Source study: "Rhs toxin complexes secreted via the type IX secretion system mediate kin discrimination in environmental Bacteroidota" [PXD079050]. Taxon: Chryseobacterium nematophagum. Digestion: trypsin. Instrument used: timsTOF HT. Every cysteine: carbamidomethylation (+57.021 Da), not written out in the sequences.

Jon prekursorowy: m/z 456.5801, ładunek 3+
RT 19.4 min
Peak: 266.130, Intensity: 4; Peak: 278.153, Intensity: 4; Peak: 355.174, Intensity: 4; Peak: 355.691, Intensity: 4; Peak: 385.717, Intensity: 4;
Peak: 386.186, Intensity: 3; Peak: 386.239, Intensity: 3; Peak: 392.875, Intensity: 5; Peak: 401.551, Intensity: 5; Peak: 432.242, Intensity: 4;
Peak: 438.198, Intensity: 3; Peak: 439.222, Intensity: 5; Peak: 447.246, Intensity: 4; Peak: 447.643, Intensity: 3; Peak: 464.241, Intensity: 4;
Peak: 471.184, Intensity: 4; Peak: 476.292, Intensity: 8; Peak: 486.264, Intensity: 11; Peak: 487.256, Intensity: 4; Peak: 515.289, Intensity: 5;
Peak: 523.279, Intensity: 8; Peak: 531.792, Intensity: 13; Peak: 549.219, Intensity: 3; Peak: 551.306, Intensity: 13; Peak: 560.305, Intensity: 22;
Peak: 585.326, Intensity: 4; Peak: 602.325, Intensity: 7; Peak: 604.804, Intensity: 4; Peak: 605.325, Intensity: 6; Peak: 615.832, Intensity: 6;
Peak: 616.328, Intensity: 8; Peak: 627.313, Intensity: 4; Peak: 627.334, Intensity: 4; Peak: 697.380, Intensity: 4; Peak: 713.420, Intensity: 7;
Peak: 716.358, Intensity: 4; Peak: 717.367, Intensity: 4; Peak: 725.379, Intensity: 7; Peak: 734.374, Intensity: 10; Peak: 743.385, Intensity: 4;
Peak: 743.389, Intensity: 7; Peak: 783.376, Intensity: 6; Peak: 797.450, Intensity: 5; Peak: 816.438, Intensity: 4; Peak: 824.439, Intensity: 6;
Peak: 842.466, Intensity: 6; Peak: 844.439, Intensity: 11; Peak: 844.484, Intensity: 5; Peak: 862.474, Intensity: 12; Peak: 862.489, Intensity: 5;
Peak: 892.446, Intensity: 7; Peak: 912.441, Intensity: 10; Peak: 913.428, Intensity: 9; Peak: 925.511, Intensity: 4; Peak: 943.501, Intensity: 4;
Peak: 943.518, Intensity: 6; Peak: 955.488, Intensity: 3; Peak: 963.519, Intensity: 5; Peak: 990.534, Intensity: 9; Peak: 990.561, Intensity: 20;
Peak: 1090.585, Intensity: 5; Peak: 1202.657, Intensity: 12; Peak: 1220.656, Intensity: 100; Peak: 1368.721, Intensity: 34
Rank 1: FTQ[+0.9840]KKEEVVMK - very high
PTMs: deamidation on Q3
Monoisotopic mass: 1366.7166 Da
Error: +1.3 ppm
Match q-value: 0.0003
Protein match: Superoxide dismutase family protein (D1631_03185, A0A3M7TDQ3)
Position in protein: 41-51
Fragment annotation: {"y2": 278.153, "y4": 476.292, "y5": 605.325, "y6": 734.374, "y7": 862.474, "y8": 990.561, "y9^2+": 560.305, "y10": 1220.656, "b7": 892.446, "b9": 1090.585, "y6-18": 716.358, "y9-18^2+": 551.306, "y10-18": 1202.657, "y10-17^2+": 602.325, "b8-18^2+": 487.256, "int(Q[+0.9840]KK)": 386.239}